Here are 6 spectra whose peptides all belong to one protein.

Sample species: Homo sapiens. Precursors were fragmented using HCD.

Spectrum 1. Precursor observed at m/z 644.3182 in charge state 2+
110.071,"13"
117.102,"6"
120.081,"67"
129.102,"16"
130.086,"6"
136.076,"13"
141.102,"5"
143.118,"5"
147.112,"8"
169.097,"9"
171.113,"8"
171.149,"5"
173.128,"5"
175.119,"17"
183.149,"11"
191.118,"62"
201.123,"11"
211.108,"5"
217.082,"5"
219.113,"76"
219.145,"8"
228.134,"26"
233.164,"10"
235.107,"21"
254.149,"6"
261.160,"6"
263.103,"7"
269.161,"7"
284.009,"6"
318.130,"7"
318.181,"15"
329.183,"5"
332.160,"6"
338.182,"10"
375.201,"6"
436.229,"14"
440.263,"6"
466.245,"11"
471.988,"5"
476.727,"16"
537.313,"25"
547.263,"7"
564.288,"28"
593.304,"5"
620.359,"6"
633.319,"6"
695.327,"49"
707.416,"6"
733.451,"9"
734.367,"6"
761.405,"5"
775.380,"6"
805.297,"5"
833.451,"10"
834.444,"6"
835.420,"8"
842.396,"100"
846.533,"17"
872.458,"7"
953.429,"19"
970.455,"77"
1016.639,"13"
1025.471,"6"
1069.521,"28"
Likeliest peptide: AFVQFMQNFR, probability 0.99
Annotated peaks:
mz,ion
842.396,y6
970.455,y7
219.113,b2
120.081,Imm-F
191.118,a2
695.327,y5
564.288,y4
1069.521,y8
228.134,int VQ
953.429,y7-NH3
175.119,y1
318.181,b3
436.229,y3
547.263,y4-NH3
375.201,int FVQ
593.304,b5

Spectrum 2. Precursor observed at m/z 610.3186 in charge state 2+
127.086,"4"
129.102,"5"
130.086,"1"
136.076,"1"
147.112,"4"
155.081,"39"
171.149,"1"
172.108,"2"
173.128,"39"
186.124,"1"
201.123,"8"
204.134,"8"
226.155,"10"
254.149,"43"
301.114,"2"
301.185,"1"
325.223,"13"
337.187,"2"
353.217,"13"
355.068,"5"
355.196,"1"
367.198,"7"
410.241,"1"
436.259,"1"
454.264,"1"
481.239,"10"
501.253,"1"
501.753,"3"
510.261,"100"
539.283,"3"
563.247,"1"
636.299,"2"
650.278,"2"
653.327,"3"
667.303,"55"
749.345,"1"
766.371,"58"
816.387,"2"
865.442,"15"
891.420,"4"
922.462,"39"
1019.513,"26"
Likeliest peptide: SLPGVVGENYGK, probability 0.99
Annotated peaks:
mz,ion
510.261,y10(2+)
766.371,y7
667.303,y6
254.149,int PGV
922.462,y9
155.081,int PG
173.128,a2
1019.513,y10
865.442,y8
353.217,int PGVV
481.239,y4
204.134,y2
201.123,b2
367.198,y3
129.102,y1-H2O
127.086,int PG-CO
147.112,y1
539.283,int PGVVGE
301.114,int GEN
337.187,b4-H2O
650.278,y6-NH3
136.076,Imm-Y
749.345,y7-NH3
130.086,y1-NH3
454.264,b5
186.124,y2-H2O
410.241,int PGVVG
355.196,b4
436.259,b5-H2O
501.253,y10-H2O(2+)

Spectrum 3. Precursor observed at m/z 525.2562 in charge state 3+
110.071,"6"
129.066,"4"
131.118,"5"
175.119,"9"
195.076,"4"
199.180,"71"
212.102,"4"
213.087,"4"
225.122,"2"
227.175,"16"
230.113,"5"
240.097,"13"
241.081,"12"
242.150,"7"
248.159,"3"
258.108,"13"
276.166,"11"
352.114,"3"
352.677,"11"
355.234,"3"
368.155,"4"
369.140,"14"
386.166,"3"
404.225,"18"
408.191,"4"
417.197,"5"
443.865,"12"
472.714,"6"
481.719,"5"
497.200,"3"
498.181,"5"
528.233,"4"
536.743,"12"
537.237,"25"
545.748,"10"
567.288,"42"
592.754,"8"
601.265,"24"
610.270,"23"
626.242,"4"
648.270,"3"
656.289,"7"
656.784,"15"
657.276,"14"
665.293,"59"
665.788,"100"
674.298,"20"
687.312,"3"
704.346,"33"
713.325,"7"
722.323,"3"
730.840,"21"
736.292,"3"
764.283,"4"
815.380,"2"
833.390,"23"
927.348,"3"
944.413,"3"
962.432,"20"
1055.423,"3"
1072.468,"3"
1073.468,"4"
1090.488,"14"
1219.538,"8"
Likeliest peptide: LLQEQEEHYQTR, probability 0.99
Annotated peaks:
mz,ion
665.788,y10-NH3(2+)
199.180,a2
665.293,y10-H2O(2+)
567.288,y4
704.346,y5
537.237,y8-NH3(2+)
601.265,y9-H2O(2+)
610.270,y9(2+)
833.390,y6
730.840,y11(2+)
962.432,y7
674.298,y10(2+)
404.225,y3
227.175,b2
1090.488,y8
240.097,int QE-H2O
258.108,int QE
536.743,y8-H2O(2+)
352.677,y5(2+)
276.166,y2
545.748,y8(2+)
175.119,y1
1219.538,y9
242.150,int LQ
110.071,Imm-H
472.714,y7-H2O(2+)
481.719,y7(2+)
417.197,y6(2+)
230.113,int QT
212.102,int QT-H2O
368.155,int QEQ-H2O
1073.468,y8-NH3
408.191,y6-H2O(2+)
944.413,y7-H2O
355.234,b3
722.323,y11-NH3(2+)
386.166,int QEQ
815.380,y6-H2O

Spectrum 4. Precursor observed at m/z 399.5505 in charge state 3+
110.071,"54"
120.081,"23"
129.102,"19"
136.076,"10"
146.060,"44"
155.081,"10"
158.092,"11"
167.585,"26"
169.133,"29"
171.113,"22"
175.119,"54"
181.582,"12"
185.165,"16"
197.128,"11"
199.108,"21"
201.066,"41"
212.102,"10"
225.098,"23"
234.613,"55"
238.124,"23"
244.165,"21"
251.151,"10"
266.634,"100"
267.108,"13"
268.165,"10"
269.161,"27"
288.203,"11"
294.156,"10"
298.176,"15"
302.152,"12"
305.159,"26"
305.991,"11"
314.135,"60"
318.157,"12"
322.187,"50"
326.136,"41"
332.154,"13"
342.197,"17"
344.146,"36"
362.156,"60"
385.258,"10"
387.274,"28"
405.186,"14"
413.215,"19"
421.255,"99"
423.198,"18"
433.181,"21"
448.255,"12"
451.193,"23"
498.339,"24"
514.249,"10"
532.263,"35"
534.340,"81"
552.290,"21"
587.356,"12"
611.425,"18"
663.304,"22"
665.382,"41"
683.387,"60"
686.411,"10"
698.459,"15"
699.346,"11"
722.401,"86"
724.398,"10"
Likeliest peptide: HSHLGMLVFR, probability 0.99
Annotated peaks:
mz,ion
266.634,b5(2+)
421.255,y3
722.401,y6
534.340,y4
362.156,b3
175.119,y1
110.071,Imm-H
322.187,y2
665.382,y5
344.146,b3-H2O
532.263,b5
305.159,y2-NH3
120.081,Imm-F
225.098,b2
238.124,b4(2+)
171.113,int LG
663.304,b6
332.154,b6(2+)
181.582,b3(2+)
302.152,int LGM
158.092,y1-NH3
251.151,int HL
514.249,b5-H2O

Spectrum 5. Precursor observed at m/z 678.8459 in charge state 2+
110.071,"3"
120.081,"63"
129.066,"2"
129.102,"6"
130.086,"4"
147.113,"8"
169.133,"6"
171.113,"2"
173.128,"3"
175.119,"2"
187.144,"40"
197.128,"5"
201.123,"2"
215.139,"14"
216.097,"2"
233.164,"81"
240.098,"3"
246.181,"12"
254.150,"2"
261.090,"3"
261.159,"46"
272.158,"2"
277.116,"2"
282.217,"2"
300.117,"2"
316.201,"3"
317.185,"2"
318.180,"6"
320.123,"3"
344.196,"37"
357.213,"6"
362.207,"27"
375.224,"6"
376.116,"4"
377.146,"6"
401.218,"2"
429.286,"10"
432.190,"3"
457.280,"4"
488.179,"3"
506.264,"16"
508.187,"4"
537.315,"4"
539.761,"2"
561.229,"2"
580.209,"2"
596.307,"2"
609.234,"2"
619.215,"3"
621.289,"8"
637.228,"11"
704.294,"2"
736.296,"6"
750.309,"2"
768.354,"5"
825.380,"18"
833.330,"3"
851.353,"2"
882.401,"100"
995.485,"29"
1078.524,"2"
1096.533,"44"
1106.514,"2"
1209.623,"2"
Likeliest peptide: FLTIGGFDMEVK, probability 0.99
Annotated peaks:
mz,ion
882.401,y8
233.164,a2
120.081,Imm-F
261.159,b2
1096.533,y10
187.144,int LT-CO
344.196,b3-H2O
995.485,y9
362.207,b3
825.380,y7
506.264,y4
215.139,int LT
246.181,y2
147.113,y1
621.289,y5
357.213,y3-H2O
129.102,y1-H2O
377.146,int GGFD
375.224,y3
197.128,int LT-H2O
768.354,y6
130.086,y1-NH3
457.280,b4-H2O
376.116,int DME
261.090,int ME
320.123,int GFD
1209.623,y11
171.113,int IG
272.158,int TIG
596.307,y11-H2O(2+)
539.761,y10-H2O(2+)
1078.524,y10-H2O
254.150,int TIG-H2O

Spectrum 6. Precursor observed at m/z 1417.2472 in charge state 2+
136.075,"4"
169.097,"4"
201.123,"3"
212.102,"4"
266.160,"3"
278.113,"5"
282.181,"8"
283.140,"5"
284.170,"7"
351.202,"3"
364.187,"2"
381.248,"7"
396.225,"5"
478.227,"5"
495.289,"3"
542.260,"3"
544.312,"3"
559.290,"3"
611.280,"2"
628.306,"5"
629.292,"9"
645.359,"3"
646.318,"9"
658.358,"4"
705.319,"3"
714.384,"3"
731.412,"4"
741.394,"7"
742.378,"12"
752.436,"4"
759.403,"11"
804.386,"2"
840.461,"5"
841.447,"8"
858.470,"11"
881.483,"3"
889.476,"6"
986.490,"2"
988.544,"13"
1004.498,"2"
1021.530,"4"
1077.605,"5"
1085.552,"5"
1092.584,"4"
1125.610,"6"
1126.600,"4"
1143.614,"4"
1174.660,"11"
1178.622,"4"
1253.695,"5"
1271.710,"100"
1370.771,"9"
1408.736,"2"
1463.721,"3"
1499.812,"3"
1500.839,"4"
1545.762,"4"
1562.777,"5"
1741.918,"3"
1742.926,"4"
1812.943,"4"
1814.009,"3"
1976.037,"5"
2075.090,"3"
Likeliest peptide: SLYNPAIVYANQEVPPPVEQQLVHK, probability 0.99
Annotated peaks:
mz,ion
1271.710,y11
742.378,b7-NH3
759.403,b7
858.470,b8
1174.660,y10
629.292,b6-NH3
646.318,b6
1370.771,y12
282.181,int PAI
841.447,b8-NH3
284.170,y2
381.248,int PAIV
741.394,b7-H2O
478.227,b4
1253.695,y11-H2O
1976.037,y17
840.461,b8-H2O
628.306,b6-H2O
396.225,int NPAI
1077.605,y9
278.113,int YN
1562.777,b14
283.140,int NPA
1092.584,b10
169.097,int PA
752.436,y6
1021.530,b9
1545.762,b14-NH3
1178.622,y21(2+)
1812.943,y16
1742.926,y15+i
136.075,Imm-Y
212.102,int NP
2075.090,y18
1463.721,b13
544.312,int PAIVY
266.160,y2-H2O
881.483,y7
201.123,b2
1499.812,y13
1741.918,y15
364.187,b3
1408.736,precursor-NH3(2+)
1004.498,b9-NH3

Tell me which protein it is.
Chondroitin sulfate N-acetylgalactosaminyltransferase 2 (CSGALNACT2, Q8N6G5).

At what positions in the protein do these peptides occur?
SLPGVVGENYGK (43-54), LLQEQEEHYQTR (60-71), AFVQFMQNFR (284-293), SLYNPAIVYANQEVPPPVEQQLVHK (397-421), FLTIGGFDMEVK (442-453), HSHLGMLVFR (513-522).

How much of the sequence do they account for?
15% coverage, from 81 of 542 residues.